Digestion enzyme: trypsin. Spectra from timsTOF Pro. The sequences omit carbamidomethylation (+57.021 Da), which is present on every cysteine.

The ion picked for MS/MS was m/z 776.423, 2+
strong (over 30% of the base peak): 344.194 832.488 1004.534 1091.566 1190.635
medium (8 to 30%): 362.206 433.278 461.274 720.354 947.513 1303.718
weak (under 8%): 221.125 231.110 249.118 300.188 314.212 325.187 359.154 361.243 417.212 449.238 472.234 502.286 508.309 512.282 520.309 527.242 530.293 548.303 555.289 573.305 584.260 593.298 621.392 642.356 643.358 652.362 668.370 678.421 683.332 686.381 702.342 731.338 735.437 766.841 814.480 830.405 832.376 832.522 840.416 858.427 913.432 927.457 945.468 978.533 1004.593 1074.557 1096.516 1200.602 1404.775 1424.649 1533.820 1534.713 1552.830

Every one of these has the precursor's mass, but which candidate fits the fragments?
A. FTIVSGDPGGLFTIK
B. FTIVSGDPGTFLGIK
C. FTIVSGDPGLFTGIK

A. The b and y ion matches total 17 for A, 14 for B and 14 for C.

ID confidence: 99%
Annotated peaks: a2 = 221.125 | b2-H2O = 231.110 | IVS internal = 300.188 | PGGL internal = 325.187 | b3-H2O = 344.194 | VSGD internal = 359.154 | y3 = 361.243 | b3 = 362.206 | a4 = 433.278 | b4 = 461.274 | y4 = 508.309 | a5 = 520.309 | b5-H2O = 530.293 | b5 = 548.303 | y5 = 621.392 | y13-H2O++ = 643.358 | y13++ = 652.362 | y6 = 678.421 | b7-H2O = 702.342 | b7 = 720.354 | y7 = 735.437 | y8-H2O = 814.480 | y8 = 832.488 | b10-H2O = 913.432 | y9 = 947.513 | y10 = 1004.534 | y11 = 1091.566 | y12 = 1190.635 | y13 = 1303.718 | y14 = 1404.775